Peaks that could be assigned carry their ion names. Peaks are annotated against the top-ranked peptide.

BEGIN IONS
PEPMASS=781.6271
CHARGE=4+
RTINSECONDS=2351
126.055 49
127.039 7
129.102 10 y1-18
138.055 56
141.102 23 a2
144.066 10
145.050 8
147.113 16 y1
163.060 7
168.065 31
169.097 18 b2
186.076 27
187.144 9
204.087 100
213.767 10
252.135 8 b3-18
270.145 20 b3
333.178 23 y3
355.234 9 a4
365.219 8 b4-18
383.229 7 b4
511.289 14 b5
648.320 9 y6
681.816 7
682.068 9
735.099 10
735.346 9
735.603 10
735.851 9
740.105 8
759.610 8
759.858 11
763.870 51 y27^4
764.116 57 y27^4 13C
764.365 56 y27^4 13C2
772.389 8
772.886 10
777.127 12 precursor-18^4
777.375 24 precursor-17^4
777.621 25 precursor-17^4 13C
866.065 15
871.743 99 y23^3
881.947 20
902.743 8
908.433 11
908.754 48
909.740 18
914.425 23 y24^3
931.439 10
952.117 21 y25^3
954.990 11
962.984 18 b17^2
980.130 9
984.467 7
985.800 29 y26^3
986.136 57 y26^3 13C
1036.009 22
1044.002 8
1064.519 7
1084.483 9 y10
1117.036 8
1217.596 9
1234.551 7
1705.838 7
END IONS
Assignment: APTIQPQHSHEAVRRDTDAYSDLSDGEK (0.90)
Chemical formula: C130H203N41O49; Theoretical neutral mass: 3122.4653 Da; Cleavages seen: 10 of 27; Source protein: Protein FAM131B (Fam131b, Q3TY60); Protein positions: 94-121; Species: Mus musculus; Observed mass: 3122.479 Da

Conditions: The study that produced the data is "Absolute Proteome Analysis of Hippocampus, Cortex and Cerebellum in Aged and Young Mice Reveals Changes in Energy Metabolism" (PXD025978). Derived from Mus musculus. Conditions of this sample: strain: C57BL/10J; extract: SDS lysate, MED FASP LysC and trypsin digest. The proteins underwent trypsin digestion. Instrument: Q Exactive HF; fragmentation: HCD.